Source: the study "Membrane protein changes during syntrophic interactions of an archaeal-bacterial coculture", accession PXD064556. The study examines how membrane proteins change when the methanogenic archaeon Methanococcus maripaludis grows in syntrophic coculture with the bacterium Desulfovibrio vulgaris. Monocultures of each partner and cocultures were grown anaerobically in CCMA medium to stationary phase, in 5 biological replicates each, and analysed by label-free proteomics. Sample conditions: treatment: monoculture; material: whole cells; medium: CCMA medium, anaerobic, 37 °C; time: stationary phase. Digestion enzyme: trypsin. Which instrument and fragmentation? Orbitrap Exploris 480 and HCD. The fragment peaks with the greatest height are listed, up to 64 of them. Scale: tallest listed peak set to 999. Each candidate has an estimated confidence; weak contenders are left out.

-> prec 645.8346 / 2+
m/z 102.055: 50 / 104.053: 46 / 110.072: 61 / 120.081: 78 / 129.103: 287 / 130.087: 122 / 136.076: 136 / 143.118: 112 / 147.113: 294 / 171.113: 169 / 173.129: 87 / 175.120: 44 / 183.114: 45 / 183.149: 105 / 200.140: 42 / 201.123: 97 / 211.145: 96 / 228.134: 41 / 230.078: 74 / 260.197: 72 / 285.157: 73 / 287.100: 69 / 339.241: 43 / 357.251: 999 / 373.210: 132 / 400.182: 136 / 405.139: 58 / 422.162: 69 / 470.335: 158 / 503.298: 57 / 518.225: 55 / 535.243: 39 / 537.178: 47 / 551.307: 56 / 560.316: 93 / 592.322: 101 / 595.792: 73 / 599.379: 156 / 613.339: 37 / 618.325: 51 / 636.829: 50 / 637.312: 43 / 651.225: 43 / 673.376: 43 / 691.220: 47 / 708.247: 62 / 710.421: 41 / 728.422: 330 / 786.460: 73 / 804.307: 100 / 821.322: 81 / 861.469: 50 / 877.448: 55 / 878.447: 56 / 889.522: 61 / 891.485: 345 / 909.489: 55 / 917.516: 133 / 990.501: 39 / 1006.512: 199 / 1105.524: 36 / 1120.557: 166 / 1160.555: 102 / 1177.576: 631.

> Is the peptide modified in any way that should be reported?
No modifications to list.

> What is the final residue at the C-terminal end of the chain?
Residue: lysine (K).

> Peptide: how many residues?
Length: 11 residues.

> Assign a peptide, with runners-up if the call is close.
- IGNDYEEIPLK, probability 99%

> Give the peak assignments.
147.113: y1, 260.197: y2, 357.251: y3, 470.335: y4, 599.379: y5, 728.422: y6, 891.485: y7, 1006.512: y8, 1120.557: y9, 1177.576: y10, 171.113: b2, 285.157: b3, 400.182: b4, 129.103: y1-H2O, 130.087: y1-NH3, 339.241: y3-H2O, 1160.555: y10-NH3, 804.307: b7-NH3, 143.118: a2, 636.829: parent-H2O++, 183.149: int. IP-CO, 211.145: int. IP, 230.078: int. ND, 287.100: int. GND, 535.243: int. YEEI, 102.055: imm. E, 136.076: imm. Y

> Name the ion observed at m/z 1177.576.
Identity of m/z 1177.576: y10 - the last 10 residues (GNDYEEIPLK), charge 1+.

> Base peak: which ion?
Identity of m/z 357.251: y3 - the last 3 residues (PLK), charge 1+.

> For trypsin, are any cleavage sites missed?
The peptide contains none.

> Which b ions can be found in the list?
b2, b3 and b4.